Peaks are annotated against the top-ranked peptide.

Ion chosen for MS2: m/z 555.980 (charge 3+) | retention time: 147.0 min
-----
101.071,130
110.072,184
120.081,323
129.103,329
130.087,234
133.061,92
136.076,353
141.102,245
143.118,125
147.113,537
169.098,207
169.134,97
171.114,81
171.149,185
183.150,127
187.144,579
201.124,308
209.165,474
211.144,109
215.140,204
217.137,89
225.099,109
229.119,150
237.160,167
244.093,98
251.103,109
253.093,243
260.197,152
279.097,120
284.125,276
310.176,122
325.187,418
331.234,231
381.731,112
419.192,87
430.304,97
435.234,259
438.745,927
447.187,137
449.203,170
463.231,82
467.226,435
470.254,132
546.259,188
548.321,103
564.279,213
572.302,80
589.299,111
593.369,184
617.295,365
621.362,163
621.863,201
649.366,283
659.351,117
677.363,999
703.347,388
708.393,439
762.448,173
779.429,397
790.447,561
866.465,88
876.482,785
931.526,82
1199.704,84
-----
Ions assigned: y1 +K = 147.113, y2 +I = 260.197, y3 +A = 331.234, y4 +V = 430.304, y5 +Y = 593.369, y6 +D = 708.393, y7 +A = 779.429, y8 +P = 876.482, y8++ = 438.745, y11 +PII = 1199.704, b2 +TL = 215.140, b4 +DH = 467.226, b5 +P = 564.279, b6 +I = 677.363, b7 +I = 790.447, y1-H2O = 129.103, y1-NH3 = 130.087, b6-H2O = 659.351, a2 = 187.144, a6 = 649.366, a7 = 762.448, PA-CO internal = 141.102, VA-CO internal = 143.118, PA internal = 169.098, VA internal = 171.114, PI-CO internal = 183.150, LD-CO internal = 201.124, PI internal = 211.144, DH-CO internal = 225.099, LD internal = 229.119, DY-CO internal = 251.103, DH internal = 253.093, DY internal = 279.097, PAD internal = 284.125, PADY internal = 447.187, ADYV internal = 449.203, LDHP internal = 463.231, PADYV internal = 546.259, PADYVA internal = 617.295, H immonium = 110.072, Y immonium = 136.076
Best candidate: TLDHPIIPADYVAIK (prob. 0.99)
Molecular formula: C78H124N18O22; Protein: Carbamoyl-phosphate synthase [ammonia], mitochondrial (CPS1, P31327); Species: Homo sapiens

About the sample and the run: Species: Homo sapiens. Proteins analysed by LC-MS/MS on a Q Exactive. Note that fragmentation was by HCD.